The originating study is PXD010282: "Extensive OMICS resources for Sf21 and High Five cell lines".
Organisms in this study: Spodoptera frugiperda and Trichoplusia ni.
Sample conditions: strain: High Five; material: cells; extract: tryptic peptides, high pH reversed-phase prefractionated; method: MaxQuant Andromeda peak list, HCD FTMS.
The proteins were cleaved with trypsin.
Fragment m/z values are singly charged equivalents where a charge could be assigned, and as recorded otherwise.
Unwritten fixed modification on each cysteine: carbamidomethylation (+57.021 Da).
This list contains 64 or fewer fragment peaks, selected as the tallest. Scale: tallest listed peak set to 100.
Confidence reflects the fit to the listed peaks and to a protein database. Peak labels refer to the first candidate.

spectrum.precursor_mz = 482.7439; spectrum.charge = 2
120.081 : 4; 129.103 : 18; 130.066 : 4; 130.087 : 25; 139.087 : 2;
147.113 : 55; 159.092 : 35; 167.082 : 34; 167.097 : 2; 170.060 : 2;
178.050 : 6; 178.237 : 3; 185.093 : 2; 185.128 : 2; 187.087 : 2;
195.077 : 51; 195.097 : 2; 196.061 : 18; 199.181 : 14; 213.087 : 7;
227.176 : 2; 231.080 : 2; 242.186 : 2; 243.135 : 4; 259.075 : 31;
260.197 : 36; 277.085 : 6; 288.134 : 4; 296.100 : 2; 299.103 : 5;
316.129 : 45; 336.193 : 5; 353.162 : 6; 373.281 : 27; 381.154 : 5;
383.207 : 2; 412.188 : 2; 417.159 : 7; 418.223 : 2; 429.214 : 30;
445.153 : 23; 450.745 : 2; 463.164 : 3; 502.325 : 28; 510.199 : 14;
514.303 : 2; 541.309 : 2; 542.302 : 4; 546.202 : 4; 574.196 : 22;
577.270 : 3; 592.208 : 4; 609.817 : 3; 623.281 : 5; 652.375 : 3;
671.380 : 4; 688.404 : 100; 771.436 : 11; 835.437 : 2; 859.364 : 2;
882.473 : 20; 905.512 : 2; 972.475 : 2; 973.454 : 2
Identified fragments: 147.113 (y1 +K) | 260.197 (y2 +I) | 373.281 (y3 +I) | 502.325 (y4 +E) | 688.404 (y5 +W) | 835.437 (y6 +M[Oxidation]) | 418.223 (y6^2+) | 277.085 (b2 +EM[Oxidation]) | 463.164 (b3 +W) | 592.208 (b4 +E) | 129.103 (y1-H2O) | 130.087 (y1-NH3) | 242.186 (y2-H2O) | 671.380 (y5-NH3) | 336.193 (y5-NH3^2+) | 771.436 (y6-CH4SO) | 213.087 (b2-CH4SO) | 259.075 (b2-H2O) | 445.153 (b3-H2O) | 574.196 (b4-H2O) | 450.745 (parent-CH4SO^2+) | 199.181 (int(II-CO)) | 227.176 (int(II)) | 243.135 (int(EI)) | 288.134 (int(WE-CO)) | 316.129 (int(WE)) | 429.214 (int(WEI)) | 542.302 (int(WEII)) | 159.092 (W immonium)
Putative peptide: EM[Oxidation]WEIIK
Confidence: confident, 99%
Modifications: oxidation on M2 | Chemical formula: C44H69N9O13S | Calculated mass: 963.4736 Da | Matched intensity: 71% | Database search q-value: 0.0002 | Measured neutral mass: 963.473 Da | Order not fixed by the main ion series: none